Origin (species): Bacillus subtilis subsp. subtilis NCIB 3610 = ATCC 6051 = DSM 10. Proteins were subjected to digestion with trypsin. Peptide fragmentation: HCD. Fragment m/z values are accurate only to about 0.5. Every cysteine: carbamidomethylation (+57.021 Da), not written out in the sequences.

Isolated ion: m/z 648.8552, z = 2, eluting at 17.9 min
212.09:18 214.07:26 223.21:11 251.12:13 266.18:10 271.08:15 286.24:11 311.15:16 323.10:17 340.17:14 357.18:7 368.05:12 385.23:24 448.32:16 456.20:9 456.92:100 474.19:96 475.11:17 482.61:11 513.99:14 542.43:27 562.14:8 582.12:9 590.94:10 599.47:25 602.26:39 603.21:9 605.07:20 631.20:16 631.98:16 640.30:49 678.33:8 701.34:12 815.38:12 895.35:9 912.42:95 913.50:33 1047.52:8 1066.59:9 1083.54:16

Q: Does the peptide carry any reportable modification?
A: No reportable modification.

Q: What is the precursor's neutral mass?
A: The m/z less the proton mass (1.00728), all multiplied by 2, is 1295.696 Da.

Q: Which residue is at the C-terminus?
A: Arginine, symbol R.

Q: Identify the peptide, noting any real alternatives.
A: VNGNPNVKPTTR (almost certain)

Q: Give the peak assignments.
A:
| m/z | ion |
|---|---|
| 474.19 | y4 |
| 602.26 | y5 +K |
| 701.34 | y6 +V |
| 815.38 | y7 +N |
| 912.42 | y8 +P |
| 456.92 | y8²⁺ |
| 513.99 | y9²⁺ +N |
| 1083.54 | y10 +G |
| 542.43 | y10²⁺ |
| 599.47 | y11²⁺ +N |
| 214.07 | b2 +VN |
| 271.08 | b3 +G |
| 385.23 | b4 +N |
| 562.14 | b11²⁺ |
| 456.20 | y4-H2O |
| 368.05 | b4-NH3 |
| 678.33 | b7-NH3 |
| 357.18 | a4 |
| 475.11 | y4+i |
| 603.21 | y5+i |
| 913.50 | y8+i |

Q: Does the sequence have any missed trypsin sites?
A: No site was missed.

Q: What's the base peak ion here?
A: The peak at m/z 456.92 is the ion y8²⁺, which here means the last 8 residues (PNVKPTTR), charge 2+.

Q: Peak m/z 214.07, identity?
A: For m/z 214.07, the assignment is b2: the first 2 residues (VN), charge 1+.